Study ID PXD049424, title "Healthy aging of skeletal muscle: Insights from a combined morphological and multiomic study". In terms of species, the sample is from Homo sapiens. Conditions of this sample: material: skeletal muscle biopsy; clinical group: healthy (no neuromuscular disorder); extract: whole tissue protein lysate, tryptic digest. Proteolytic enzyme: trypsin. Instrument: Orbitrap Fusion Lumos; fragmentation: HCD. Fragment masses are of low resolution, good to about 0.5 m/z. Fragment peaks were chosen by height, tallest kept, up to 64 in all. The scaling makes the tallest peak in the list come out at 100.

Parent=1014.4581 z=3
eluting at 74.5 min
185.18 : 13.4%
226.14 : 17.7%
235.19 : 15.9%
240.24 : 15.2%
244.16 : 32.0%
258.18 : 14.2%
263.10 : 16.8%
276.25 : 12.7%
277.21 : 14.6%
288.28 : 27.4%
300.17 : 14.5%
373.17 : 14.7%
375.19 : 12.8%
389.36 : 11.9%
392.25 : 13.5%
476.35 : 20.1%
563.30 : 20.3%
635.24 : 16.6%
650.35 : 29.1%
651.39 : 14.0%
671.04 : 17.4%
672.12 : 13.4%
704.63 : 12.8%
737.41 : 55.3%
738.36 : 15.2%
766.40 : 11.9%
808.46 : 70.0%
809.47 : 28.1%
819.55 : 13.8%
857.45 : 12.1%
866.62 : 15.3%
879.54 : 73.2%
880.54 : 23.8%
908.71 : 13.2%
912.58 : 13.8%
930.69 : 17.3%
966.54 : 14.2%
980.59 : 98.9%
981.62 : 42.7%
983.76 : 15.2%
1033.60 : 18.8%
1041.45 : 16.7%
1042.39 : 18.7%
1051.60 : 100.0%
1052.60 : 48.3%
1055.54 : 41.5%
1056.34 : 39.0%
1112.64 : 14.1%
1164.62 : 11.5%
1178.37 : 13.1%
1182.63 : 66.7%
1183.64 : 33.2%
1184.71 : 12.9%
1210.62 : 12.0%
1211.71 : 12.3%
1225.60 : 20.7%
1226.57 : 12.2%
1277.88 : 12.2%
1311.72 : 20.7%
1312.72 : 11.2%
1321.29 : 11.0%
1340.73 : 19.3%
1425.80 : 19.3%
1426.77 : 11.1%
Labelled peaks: y2 +EK = 276.25; y3 +L = 389.36; y4 +S = 476.35; y5 +S = 563.30; y6 +S = 650.35; y7 +S = 737.41; y8 +A = 808.46; y9 +A = 879.54; y10 +T = 980.59; y11 +A = 1051.60; y12 +M = 1182.63; y13 +E = 1311.72; y14 +N = 1425.80; b2 +EK = 258.18; b6 = 1041.45; b7 +A = 1112.64; b8 +L = 1225.60; b9 +D = 1340.73; b9^2 = 671.04; b13^2 = 930.69; y11-H2O = 1033.60; y12-H2O = 1164.62; b2-H2O = 240.24; y6 13C = 651.39; y7 13C = 738.36; y8 13C = 809.47; y9 13C = 880.54; y10 13C = 981.62; y11 13C = 1052.60; y12 13C = 1183.64; b8 13C = 1226.57; y13 13C = 1312.72; y14 13C = 1426.77
Possible sequences:
* EKLC(+305.07)YVALDFENEMATAASSSSLEK | 85%
* something else | 15%
Modified residues: glutathionylation on C4; Formula: C127H201N31O49S3; Theoretical neutral mass: 3040.3352 Da; Error: +5.7 ppm; Explained intensity: 66%; Measured neutral mass: 3040.352 Da; Residues whose order the peaks leave open: E1-K2, L3-V6, F10-E11, E24-K25